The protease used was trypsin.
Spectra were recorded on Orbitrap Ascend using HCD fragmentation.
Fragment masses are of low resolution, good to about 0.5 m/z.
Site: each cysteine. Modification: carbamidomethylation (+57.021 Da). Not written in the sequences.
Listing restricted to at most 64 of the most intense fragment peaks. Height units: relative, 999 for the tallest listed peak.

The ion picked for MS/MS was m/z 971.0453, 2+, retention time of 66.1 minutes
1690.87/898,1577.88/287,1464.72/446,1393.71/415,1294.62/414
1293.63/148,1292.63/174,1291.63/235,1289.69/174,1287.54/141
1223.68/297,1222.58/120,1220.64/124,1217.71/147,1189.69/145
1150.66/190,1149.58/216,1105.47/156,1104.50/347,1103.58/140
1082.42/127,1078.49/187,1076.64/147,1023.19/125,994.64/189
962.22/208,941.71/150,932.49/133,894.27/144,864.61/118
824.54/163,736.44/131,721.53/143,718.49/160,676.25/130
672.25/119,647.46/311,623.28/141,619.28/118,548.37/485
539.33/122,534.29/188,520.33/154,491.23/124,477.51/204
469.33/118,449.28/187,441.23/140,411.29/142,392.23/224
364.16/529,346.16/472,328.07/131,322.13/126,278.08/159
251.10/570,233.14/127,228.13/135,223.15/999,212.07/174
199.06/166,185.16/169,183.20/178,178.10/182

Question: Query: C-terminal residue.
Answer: K, lysine.

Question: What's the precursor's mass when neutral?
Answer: A neutral mass of 1940.076 Da follows from (m/z − 1.00728) × 2.

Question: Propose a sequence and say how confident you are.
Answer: HILLAVANDEELNQLLK[Label:13C(6)15N(2)] (confidence 0.99)

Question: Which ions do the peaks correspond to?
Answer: a2 223.15, b2-H2O 233.14, b2 251.10, b3-H2O 346.16, b3 364.16, a4 449.28, y4-H2O 491.23, a5 520.33, b5 548.37, y5 623.28, b6 647.46, b7 718.49, y6 736.44, parent-H2O++ 962.22, y8 994.64, b10 1076.64, y10 1223.68, y11 1294.62, y12 1393.71, y13 1464.72, y14 1577.88, y15 1690.87

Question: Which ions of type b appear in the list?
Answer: b2, b3, b5, b6, b7 and b10.

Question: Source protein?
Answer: Core histone macro-H2A.2 (MACROH2A2, Q9P0M6), residues 80 to 96; number of other genes with the same peptide: 1.